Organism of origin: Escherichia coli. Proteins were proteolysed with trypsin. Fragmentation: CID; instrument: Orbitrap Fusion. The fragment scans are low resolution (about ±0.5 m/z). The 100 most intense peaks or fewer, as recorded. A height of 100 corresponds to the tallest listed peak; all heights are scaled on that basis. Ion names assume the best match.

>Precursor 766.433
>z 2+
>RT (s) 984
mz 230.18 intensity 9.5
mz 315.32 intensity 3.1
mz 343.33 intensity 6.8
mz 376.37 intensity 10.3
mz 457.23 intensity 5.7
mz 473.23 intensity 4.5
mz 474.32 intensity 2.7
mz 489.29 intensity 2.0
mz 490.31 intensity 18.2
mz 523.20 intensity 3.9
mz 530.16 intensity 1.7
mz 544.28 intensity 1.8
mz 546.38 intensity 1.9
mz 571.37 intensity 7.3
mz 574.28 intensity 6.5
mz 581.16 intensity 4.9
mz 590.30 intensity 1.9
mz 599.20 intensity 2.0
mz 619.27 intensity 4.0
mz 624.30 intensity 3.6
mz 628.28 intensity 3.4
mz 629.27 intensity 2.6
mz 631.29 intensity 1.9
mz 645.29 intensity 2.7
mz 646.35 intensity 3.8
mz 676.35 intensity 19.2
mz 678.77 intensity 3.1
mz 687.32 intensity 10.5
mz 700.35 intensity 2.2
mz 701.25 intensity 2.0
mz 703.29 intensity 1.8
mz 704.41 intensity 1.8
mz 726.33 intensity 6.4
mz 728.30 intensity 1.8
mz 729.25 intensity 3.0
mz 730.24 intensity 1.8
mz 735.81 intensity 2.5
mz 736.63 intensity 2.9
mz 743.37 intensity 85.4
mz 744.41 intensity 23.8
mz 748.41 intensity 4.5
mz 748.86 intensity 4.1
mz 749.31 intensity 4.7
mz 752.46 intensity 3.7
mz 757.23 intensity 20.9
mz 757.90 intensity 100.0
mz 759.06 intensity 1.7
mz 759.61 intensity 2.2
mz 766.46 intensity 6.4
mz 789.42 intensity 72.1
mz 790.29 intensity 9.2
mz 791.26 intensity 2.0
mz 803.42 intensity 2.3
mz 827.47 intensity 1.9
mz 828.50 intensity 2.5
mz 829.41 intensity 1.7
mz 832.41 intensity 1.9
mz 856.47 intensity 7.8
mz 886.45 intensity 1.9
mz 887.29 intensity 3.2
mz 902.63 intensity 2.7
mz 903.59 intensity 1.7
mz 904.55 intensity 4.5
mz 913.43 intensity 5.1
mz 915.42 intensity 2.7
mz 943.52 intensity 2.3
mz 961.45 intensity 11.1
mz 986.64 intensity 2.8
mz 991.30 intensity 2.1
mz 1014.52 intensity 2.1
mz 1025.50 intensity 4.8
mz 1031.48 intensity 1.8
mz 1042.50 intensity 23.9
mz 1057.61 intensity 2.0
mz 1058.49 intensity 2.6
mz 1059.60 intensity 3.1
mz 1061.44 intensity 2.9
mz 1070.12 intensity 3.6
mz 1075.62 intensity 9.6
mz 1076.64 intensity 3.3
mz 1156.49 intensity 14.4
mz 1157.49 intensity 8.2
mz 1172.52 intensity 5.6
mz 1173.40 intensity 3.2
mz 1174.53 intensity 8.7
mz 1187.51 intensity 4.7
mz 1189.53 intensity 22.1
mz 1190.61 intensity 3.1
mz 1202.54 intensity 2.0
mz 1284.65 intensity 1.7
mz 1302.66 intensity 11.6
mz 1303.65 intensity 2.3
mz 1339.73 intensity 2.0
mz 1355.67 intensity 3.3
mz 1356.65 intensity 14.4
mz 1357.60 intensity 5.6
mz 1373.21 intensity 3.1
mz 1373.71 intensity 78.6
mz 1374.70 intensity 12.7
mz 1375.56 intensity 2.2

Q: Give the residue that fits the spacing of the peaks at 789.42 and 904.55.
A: gap=115.13; residue=aspartate (D); residue mass=115.03

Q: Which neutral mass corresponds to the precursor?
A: 1530.851 Da, from (m/z − 1.00728) × 2.

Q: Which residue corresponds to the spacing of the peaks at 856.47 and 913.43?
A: The peaks are 56.96 apart, matching glycine (G) with residue mass 57.02.

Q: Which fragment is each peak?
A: 315.32 [a_1] | 343.33 [b_1] | 376.37 [y_1] | 457.23 [b_2] | 473.23 [y_2-NH3] | 490.31 [y_2] | 571.37 [b_3] | 619.27 [y_3] | 628.28 [b_4] | 676.35 [y_4] | 726.33 [b_5-NH3] | 743.37 [b_5] | 744.41 [b_5 isotope] | 757.90 [prec-H2O++] | 789.42 [y_5] | 790.29 [y_5 isotope] | 828.50 [a_6] | 856.47 [b_6] | 904.55 [y_6] | 913.43 [b_7] | 943.52 [y_7-H2O] | 961.45 [y_7] | 1014.52 [a_8] | 1025.50 [b_8-NH3] | 1042.50 [b_8] | 1058.49 [y_8-NH3] | 1075.62 [y_8] | 1076.64 [y_8 isotope] | 1156.49 [b_9] | 1157.49 [b_9 isotope] | 1172.52 [y_9-NH3] | 1173.40 [y_9-NH3 isotope] | 1189.53 [y_9] | 1190.61 [y_9 isotope]

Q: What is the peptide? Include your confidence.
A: (tmt)-LNNGDLGENK(tmt)
Match confidence: 0.99

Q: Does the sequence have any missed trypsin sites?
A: No missed sites.

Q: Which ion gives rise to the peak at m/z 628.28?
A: Ion: b_4. m/z: 628.28. Corresponds to the first 4 residues (LNNG), charge 1+.

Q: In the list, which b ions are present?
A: b1, b2, b3, b4, b5, b6, b7, b8 and b9.

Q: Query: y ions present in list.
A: y1, y2, y3, y4, y5, y6, y7, y8 and y9.